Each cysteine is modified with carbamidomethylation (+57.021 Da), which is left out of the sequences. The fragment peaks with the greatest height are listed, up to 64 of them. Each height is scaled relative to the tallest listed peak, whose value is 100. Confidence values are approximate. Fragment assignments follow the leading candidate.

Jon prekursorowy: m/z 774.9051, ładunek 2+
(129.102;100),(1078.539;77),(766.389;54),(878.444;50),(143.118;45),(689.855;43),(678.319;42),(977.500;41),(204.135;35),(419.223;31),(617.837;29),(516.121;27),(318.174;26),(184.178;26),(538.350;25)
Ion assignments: 204.135: y2 +GK, 318.174: y3 +N, 419.223: y4 +T, 678.319: y6 +MQ, 878.444: y8 +SI, 977.500: y9 +V, 1078.539: y10 +T, 689.855: y13(2+) +GDK, 129.102: y1-H2O, 143.118: a2, 766.389: prec-NH3(2+)
Top candidate: AVGDKTVSIMQTNGK
Certainty: 0.99
Other possibilities: none
Mods: none; Elemental formula: C64H113N19O23S; Calculated monoisotopic mass: 1547.7977 Da; Error: -1.4 ppm; Protein's organism: Bacillus atrophaeus

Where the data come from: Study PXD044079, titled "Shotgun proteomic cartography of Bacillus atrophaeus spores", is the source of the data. The origin of the sample is Bacillus atrophaeus ATCC 9372. Cleaved with trypsin. What were the spectra measured on? Q Exactive HF.